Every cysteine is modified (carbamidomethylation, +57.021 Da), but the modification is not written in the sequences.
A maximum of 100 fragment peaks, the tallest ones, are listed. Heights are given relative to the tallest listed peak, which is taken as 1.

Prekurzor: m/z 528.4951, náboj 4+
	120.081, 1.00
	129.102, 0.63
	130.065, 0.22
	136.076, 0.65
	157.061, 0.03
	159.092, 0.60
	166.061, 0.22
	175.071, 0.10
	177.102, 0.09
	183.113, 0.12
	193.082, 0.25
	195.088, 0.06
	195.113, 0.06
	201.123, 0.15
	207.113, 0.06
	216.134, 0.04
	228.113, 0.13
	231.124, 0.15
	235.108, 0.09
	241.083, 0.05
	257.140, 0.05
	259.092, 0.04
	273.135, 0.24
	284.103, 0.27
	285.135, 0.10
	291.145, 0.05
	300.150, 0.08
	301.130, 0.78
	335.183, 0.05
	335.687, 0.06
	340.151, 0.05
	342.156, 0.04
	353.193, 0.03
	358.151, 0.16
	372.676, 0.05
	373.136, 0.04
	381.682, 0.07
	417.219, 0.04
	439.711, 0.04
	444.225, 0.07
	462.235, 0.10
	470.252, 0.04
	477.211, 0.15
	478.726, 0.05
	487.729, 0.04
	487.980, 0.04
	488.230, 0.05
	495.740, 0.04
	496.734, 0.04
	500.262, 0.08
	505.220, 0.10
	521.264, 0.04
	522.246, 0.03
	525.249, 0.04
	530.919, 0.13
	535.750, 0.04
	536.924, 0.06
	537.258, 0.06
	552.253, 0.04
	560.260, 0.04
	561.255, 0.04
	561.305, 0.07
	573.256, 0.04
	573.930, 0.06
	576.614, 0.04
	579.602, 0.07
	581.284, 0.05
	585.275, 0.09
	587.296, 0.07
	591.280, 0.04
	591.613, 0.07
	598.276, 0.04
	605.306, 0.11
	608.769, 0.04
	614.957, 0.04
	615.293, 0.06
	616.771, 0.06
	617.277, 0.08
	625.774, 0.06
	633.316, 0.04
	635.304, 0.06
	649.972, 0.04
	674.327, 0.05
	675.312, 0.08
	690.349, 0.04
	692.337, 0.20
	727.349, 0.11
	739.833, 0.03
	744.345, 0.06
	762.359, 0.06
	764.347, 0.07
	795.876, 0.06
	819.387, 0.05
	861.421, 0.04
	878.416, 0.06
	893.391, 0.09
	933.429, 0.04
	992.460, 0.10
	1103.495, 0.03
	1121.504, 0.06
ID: YHGFKEVEENWSKHFSS [high]
Modified residues: none
Monoisotopic mass: 2109.9545 Da
Explained intensity: 64%
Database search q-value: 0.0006
Precursor neutral mass: 2109.951 Da
Order not shown by the fragments: none
Labelled peaks: 120.08 [Imm-F], 136.08 [Imm-Y], 159.09 [Imm-W], 175.07 [y2-H2O], 193.08 [y2], 195.09 [HG internal], 207.11 [FS-CO internal], 216.13 [SK internal], 235.11 [FS internal], 241.08 [EE-H2O internal], 257.14 [HF-CO internal], 259.09 [EE internal], 273.14 [a2], 285.14 [HF internal], 301.13 [b2], 335.18 [SKH-H2O internal], 340.15 [y3], 342.16 [HGF internal], 353.19 [SKH internal], 358.15 [b3], 372.68 [b6-H2O^2], 373.14 [EEN internal], 381.68 [b6^2], 439.71 [y7^2], 462.24 [GFKE internal], 470.25 [HGFK internal], 477.21 [y4], 487.73 [y8-H2O^2], 495.74 [b8^2], 496.73 [y8^2], 500.26 [SKHF internal], 505.22 [b4], 552.25 [y9-H2O^2], 560.26 [b9^2], 561.26 [y9^2], 585.28 [y14^3], 587.30 [y5-H2O], 591.28 [b14^3], 591.61 [b14^3 iso1], 605.31 [y5], 608.77 [b10-NH3^2], 616.77 [y10-H2O^2], 617.28 [b10^2], 625.77 [y10^2], 633.32 [b5], 649.97 [y16^3], 674.33 [y6-H2O], 675.31 [y11^2], 692.34 [y6], 739.83 [y12^2], 744.35 [b6-H2O], 762.36 [b6], 861.42 [b7], 878.42 [y7], 992.46 [y8], 1103.50 [y9-H2O], 1121.50 [y9]

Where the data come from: Digested with Asp-N. Fragmentation was carried out by HCD, with Orbitrap Exploris 480 as the instrument.